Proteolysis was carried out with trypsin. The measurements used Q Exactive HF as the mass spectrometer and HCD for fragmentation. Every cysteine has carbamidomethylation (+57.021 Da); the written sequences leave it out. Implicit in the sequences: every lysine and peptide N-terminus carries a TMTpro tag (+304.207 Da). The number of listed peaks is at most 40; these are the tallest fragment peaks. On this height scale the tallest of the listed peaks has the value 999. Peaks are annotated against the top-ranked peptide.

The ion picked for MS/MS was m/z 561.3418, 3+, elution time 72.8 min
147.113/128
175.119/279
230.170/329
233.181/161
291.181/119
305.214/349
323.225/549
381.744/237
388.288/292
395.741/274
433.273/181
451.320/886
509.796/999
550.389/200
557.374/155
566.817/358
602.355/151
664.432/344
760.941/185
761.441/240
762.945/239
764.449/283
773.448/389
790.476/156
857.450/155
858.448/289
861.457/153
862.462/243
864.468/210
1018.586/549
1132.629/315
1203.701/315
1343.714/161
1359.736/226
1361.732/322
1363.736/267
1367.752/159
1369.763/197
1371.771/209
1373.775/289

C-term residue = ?
The residue is lysine (K).

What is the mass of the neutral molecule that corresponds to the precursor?
First m/z − 1.00728, then × 3: 1681.004 Da.

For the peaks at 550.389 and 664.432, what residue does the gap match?
With a residue mass of 114.043, asparagine (N) matches the gap of 114.043.

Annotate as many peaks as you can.
b6++ = 509.796, y1+ = 451.320, b6+ = 1018.586, b4-NH3+ = 773.448, b7++ = 566.817, whole tag = 305.214, y3+ = 664.432, b7+ = 1132.629, b4++ = 395.741, y4-H2O+ = 761.441, y2+ = 550.389, b4+ = 790.476, b2-NH3+ = 557.374

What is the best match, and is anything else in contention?
LRSEIDNVK (prob. 99%)

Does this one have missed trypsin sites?
The chain stayed uncut after R2, which makes 1.

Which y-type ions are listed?
y1, y2 and y3.

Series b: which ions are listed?
b4, b6 and b7.